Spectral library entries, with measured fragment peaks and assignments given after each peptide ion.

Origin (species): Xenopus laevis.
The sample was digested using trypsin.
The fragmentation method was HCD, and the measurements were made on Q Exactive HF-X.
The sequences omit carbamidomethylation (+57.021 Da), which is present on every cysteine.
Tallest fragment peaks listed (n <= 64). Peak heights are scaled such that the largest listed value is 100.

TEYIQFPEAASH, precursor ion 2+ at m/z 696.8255
101.071,16% imm Q
102.055,15% imm E
104.053,15%
110.072,82% imm H
115.087,31% internal AA-CO
120.081,64% imm F
129.102,50%
130.086,16%
136.076,91% imm Y
143.081,22% internal AA
147.113,22%
156.077,26% y1
157.133,17%
159.091,16%
174.160,10%
175.119,22%
185.165,10%
201.123,11%
203.103,38% a2
213.834,40%
215.139,13%
227.102,18% internal PE
231.098,100% b2
233.165,15%
242.149,11% internal IQ
243.108,21% y2
243.134,18%
249.160,33%
251.149,13%
256.165,11%
272.171,14%
273.134,14%
298.139,18% internal PEA
301.130,10%
301.629,13%
301.650,13%
314.146,16% y3
314.171,19%
322.188,13%
367.197,22%
385.181,14% y4
385.208,12%
394.158,42% b3
472.288,37%
504.256,26%
611.279,58% y6
641.318,12%
663.347,10%
674.863,10%
692.331,15%
700.374,16%
752.345,12%
758.345,37% y7
760.861,22%
808.414,10%
815.401,15%
852.918,12%
869.376,25% y8-NH3
917.444,15%
978.461,12%
999.493,15% y9
1107.509,15%
1220.587,16%
1383.648,17%
Chance of being right: 99%

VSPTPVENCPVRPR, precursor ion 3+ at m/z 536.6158
110.071,1%
112.087,1% imm R-NH3
129.102,3%
130.086,2%
136.076,2%
147.113,2%
149.045,3%
153.076,1%
153.102,1%
157.097,2% internal SP-CO
159.113,11% a2
167.055,5%
169.133,8% internal PV-CO
171.113,21% internal PT-CO
175.119,4% y1
181.097,2% internal PT-H2O
185.092,2% internal SP
187.108,8% b2
197.128,4% internal PV
199.108,12% internal PT
213.559,4%
213.574,4%
214.586,2%
214.595,2%
225.098,3%
239.095,4%
272.172,5% y2
281.051,3%
286.138,2% internal SPT
299.061,24%
301.631,4%
338.182,2%
344.975,2%
359.027,4%
408.549,15%
415.036,8%
436.227,2%
442.232,1% y11 3+
449.738,6% y7 2+
493.242,1%
503.107,2%
510.232,1%
514.258,16% y8 2+
563.792,15% y9 2+
600.240,1% internal PVENC
603.318,1% y10-H2O 2+
603.803,6% y10-NH3 2+
607.367,3% y5-NH3
612.318,100% y10 2+
624.392,2% y5
640.828,3%
662.842,15% y11 2+
667.834,11%
689.358,3%
702.362,1% y12-H2O 2+
702.862,1% y12-NH3 2+
703.356,2%
711.369,23% y12 2+
753.600,1%
754.885,6% y13 2+
881.441,2% y7-NH3
898.465,1% y7
1010.481,2% y8-NH3
1027.510,2% y8
Chance of being right: 99%

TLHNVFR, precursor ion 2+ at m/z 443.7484
101.071,11%
110.071,89% imm H
116.071,9%
120.081,33% imm F
129.102,36%
130.065,8%
130.086,4%
132.081,5%
136.076,13%
138.066,6%
143.082,4%
143.118,6%
147.113,15%
155.092,4%
158.092,9% y1-NH3
159.092,23%
161.092,16%
169.134,5%
170.060,19%
175.119,26% y1
185.129,9%
187.108,6%
187.144,86% a2
189.087,8%
203.103,4%
211.119,4%
214.118,4% internal NV
215.139,8% b2
216.134,4%
239.095,7%
251.150,6% internal LH
252.109,13% internal HN
260.197,19%
263.106,23%
290.162,5%
301.626,4%
301.647,9%
305.128,4%
305.160,7% y2-NH3
322.155,4%
322.187,11% y2
328.169,4% y5-NH3 2+
334.187,5% b3-H2O
336.682,100% y5 2+
351.177,6% internal HNV
352.197,8% b3
385.753,9%
388.659,4%
393.224,9% y6 2+
421.255,19% y3
448.250,6%
518.271,9% y4-NH3
535.254,7%
535.298,80% y4
546.267,6%
549.297,8%
550.302,10%
649.366,8%
655.332,7% y5-NH3
672.357,73% y5
696.369,5%
697.370,17%
699.316,6%
784.401,4%
Chance of being right: 99%

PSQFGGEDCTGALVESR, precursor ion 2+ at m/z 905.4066
101.071,45% imm Q
105.066,8%
129.102,10%
138.055,16%
147.113,8%
155.082,8%
157.097,13% a2
167.081,9% b2-H2O
175.119,12% y1
185.092,14% b2
198.088,6% internal SQ-H2O
213.394,12%
213.405,19%
213.415,11%
216.098,16% internal SQ
219.080,10%
235.075,15%
248.139,10% internal QF-CO
262.151,55% y2
276.134,9% internal QF
295.140,63% b3-H2O
296.161,8%
301.630,24%
301.653,11%
313.150,58% b3
373.151,7%
391.193,44% y3
432.225,14% a4
460.219,19% b4
470.172,12%
490.262,29% y4
517.244,6% b5
570.300,16%
599.320,12%
603.345,20% y5
666.225,6%
674.381,12% y6
703.304,10% b7
705.358,7%
731.404,33% y7
749.340,8% y14 2+
778.383,11%
804.359,17% y15-H2O 2+
818.331,9% b8
832.450,24% y8
848.382,6%
896.901,13% precursor-NH3 2+
901.481,14%
902.485,25%
992.482,48% y9
1099.581,8%
1100.587,12%
1107.511,38% y10
1196.632,28%
1197.632,58%
1236.550,16% y11
1293.575,38% y12
1347.614,6%
1350.594,100% y13
1357.662,9%
1358.662,9%
1497.660,59% y14
1626.715,6%
1712.759,12% y16
Chance of being right: 99%